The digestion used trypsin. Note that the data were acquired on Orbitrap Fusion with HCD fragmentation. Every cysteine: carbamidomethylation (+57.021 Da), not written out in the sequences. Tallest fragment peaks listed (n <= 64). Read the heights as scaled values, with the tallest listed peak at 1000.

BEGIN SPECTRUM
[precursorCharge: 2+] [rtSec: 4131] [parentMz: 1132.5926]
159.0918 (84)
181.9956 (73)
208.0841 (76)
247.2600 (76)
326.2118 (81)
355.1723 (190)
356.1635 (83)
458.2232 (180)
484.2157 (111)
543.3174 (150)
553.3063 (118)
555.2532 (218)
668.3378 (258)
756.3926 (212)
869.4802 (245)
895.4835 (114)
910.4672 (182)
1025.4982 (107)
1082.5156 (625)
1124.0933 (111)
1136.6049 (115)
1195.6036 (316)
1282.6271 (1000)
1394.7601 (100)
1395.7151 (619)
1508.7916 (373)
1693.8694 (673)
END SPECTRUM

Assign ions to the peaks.
y3+ = 355.1723, y4+ = 484.2157, y5+ = 555.2532, y6+ = 668.3378, y8+ = 910.4672, y9+ = 1025.4982, y10+ = 1082.5156, y11+ = 1195.6036, y12+ = 1282.6271, y13+ = 1395.7151, y14+ = 1508.7916, y16+ = 1693.8694, b5+ = 458.2232, b8+ = 756.3926, b9+ = 869.4802, y17-NH3++ = 895.4835, b6-H2O+ = 553.3063, prec-NH3++ = 1124.0933

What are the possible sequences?
LAESGIGQLLSLGDQ[+0.9840]ILAEHAQ
Chance of being right: 95%

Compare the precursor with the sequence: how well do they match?
Using the theoretical m/z of 1132.5921, one obtains an error of +0.5 ppm.

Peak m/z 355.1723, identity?
The ion y3+ accounts for m/z 355.1723: the last 3 residues (HAQ), charge 1+.

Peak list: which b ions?
b5, b8 and b9.